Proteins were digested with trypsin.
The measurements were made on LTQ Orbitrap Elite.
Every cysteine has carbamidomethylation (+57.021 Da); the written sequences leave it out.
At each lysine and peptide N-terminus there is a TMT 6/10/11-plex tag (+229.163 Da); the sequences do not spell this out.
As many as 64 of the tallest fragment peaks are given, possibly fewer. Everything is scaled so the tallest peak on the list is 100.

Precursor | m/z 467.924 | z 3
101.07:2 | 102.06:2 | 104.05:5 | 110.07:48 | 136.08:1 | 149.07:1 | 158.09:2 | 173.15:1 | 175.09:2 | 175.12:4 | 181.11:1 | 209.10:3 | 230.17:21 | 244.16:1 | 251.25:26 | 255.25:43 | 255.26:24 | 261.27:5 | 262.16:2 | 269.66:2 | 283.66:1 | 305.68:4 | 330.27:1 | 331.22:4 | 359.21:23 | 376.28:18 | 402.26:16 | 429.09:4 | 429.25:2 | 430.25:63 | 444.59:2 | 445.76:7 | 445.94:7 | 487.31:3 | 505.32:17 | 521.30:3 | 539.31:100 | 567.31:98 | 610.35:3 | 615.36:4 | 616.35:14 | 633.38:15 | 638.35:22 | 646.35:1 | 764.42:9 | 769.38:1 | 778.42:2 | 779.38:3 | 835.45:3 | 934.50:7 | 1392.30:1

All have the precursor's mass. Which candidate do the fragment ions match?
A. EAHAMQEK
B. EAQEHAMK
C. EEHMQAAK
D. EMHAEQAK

Option A.

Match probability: 0.99
Fragment assignments: 539.31 -> a3 | 567.31 -> b3 | 430.25 -> b2 | 110.07 -> immonium H | 359.21 -> b1 | 638.35 -> b4 | 230.17 -> intact tag | 376.28 -> y1 | 505.32 -> y2 | 402.26 -> a2 | 633.38 -> y3 | 616.35 -> y3-NH3 | 764.42 -> y4 | 104.05 -> immonium M | 615.36 -> y3-H2O | 331.22 -> a1 | 610.35 -> a4 | 209.10 -> int AH | 487.31 -> y2-H2O | 835.45 -> y5 | 101.07 -> immonium Q | 102.06 -> immonium E | 181.11 -> int AH-CO | 769.38 -> b5 | 244.16 -> y2-H2O 2+